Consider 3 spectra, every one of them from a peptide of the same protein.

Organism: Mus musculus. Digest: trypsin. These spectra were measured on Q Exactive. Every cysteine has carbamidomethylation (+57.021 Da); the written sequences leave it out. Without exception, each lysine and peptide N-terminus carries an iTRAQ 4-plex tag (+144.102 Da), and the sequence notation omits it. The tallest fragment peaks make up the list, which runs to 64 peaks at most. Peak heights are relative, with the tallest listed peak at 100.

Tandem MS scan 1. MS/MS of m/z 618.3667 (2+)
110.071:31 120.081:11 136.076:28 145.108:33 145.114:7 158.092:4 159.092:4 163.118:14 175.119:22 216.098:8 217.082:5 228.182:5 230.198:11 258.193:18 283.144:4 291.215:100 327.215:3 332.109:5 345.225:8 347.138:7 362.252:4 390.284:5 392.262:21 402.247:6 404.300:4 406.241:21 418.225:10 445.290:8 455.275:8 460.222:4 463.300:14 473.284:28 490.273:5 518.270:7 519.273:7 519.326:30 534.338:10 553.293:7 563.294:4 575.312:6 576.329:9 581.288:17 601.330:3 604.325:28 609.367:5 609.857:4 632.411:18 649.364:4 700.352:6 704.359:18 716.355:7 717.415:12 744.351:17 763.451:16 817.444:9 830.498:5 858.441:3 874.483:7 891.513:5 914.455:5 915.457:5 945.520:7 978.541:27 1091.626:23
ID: LSQMILDK
Confidence in the match: very strong
Identified fragments: y1 (291.215) | tag ion (145.108) | y3 (519.326) | b4 (604.325) | b3 (473.284) | y7 (978.541) | y2 (406.241) | y4 (632.411) | b1 (258.193) | y5 (763.451) | b5 (717.415) | a1 (230.198) | a4 (576.329) | b3-H2O (455.275) | int SQ (216.098) | b2 (345.225) | a3 (445.290) | int SQM (347.138) | y6-NH3 (874.483) | b7 (945.520) | y6 (891.513) | parent-H2O 2+ (609.367) | b6 (830.498) | int SQMI (460.222) | parent-NH3 2+ (609.857) | b2-H2O (327.215)

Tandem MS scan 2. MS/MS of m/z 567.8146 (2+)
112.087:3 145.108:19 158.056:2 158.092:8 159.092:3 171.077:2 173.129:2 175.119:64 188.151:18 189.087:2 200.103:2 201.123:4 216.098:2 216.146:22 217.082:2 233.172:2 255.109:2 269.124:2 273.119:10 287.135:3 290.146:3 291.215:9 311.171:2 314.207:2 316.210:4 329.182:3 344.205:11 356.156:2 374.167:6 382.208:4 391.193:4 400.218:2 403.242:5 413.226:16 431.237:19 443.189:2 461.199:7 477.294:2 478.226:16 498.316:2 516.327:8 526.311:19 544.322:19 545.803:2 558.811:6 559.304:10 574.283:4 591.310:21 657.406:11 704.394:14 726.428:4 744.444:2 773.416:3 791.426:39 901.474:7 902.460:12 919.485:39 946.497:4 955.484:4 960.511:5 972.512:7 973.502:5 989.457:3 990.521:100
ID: AQSLLSTDR
Confidence in the match: very strong
Identified fragments: y1 (175.119) | y8 (919.485) | y7 (791.426) | b1 (216.146) | y5 (591.310) | b4 (544.322) | b3 (431.237) | tag ion (145.108) | b4-H2O (526.311) | a1 (188.151) | b3-H2O (413.226) | y4 (478.226) | y6 (704.394) | y8-NH3 (902.460) | b2 (344.205) | b5 (657.406) | parent-NH3 2+ (559.304) | y2-NH3 (273.119) | a4 (516.327) | y1-NH3 (158.092) | y8-H2O (901.474) | y4-NH3 (461.199) | parent-H2O 2+ (558.811) | y3-NH3 (374.167) | b8 (960.511) | a3 (403.242) | y3 (391.193) | a2 (316.210) | b6-H2O (726.428) | y5-NH3 (574.283) | int SL (201.123) | y2 (290.146) | y7-H2O (773.416) | Imm-R-NH3 (112.087) | int QSL (329.182) | int SLL (314.207) | b6 (744.444) | int QSL-H2O (311.171) | int QS (216.098) | int TD (217.082) | int ST-H2O (171.077) | int SL-CO (173.129) | int ST (189.087)

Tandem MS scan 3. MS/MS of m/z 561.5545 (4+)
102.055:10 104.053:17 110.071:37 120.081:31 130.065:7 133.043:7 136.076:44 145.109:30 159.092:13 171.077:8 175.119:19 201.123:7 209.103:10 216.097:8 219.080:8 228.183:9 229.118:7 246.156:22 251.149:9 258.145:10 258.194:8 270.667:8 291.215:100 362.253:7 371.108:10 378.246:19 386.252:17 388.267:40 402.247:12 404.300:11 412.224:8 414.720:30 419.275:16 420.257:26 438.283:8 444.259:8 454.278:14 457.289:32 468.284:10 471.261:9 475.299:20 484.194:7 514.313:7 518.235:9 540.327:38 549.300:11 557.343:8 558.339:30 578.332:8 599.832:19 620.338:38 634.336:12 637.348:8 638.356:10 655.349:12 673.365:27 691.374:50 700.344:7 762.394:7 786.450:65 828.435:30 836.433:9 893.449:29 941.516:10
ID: LQATLDMQSGIIHAAEEK
Confidence in the match: very strong
Identified fragments: y1 (291.215) | b6 (786.450) | y5 (691.374) | y4 (620.338) | b4-H2O (540.327) | Imm-H (110.071) | b3 (457.289) | tag ion (145.109) | y6 (828.435) | b4 (558.339) | y6 2+ (414.720) | y5-H2O (673.365) | y2 (420.257) | y10 2+ (599.832) | Imm-M (104.053) | b2 (386.252) | y11-NH3 2+ (655.349) | y2-H2O (402.247) | y3 (549.300) | int HA (209.103) | Imm-E (102.055) | y7 (941.516) | int SGI (258.145) | int IH (251.149) | y7 2+ (471.261) | b1 (258.194) | int QS (216.097) | int LD (229.118) | int LD-CO (201.123)

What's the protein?
26S proteasome non-ATPase regulatory subunit 11 (Psmd11, Q8BG32).

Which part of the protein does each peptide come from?
AQSLLSTDR (12-20), LQATLDMQSGIIHAAEEK (206-223), LSQMILDK (365-372).

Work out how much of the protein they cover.
35 of 422 residues covered (8%).